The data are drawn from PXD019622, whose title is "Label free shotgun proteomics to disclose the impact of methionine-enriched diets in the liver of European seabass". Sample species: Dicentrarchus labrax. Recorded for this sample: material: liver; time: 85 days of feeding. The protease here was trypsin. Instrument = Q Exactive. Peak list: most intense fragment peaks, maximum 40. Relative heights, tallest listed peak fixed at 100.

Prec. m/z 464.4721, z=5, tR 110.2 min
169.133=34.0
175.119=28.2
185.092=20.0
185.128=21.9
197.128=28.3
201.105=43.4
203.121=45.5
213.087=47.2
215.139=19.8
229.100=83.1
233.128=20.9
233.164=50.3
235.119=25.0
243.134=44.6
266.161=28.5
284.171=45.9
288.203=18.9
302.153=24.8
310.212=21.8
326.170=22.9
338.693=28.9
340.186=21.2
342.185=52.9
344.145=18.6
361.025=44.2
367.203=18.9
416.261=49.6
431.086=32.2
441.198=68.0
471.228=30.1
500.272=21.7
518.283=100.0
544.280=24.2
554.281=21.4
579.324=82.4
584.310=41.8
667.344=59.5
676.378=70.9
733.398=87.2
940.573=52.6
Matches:
1. IEPMILPDLDLKPVLIPHHK [very likely, 90%]
Molecular formula: C109H180N26O27S
Explained intensity: 42%
Bonds covered: 7 of 19
Protein match: SEC23 interacting protein (sec23ip, A0A8C4E8B8)
Protein positions: 805-824
Observed mass: 2317.324 Da
Stretches of unproven order: I1-E2, L6-K12, P13-I16, P17-H18, H19-K20
Peak assignments: 518.283 y4 | 441.198 internal PDLD | 667.344 internal PMILPD | 342.185 internal PMI | 940.573 y8 | 284.171 y2 | 243.134 b2 | 584.310 b5 | 471.228 b4 | 266.161 y2-H2O | 326.170 internal LPD | 310.212 internal PVL | 500.272 y4-H2O | 554.281 internal PDLDL | 340.186 b3 | 215.139 a2 | 344.145 internal DLD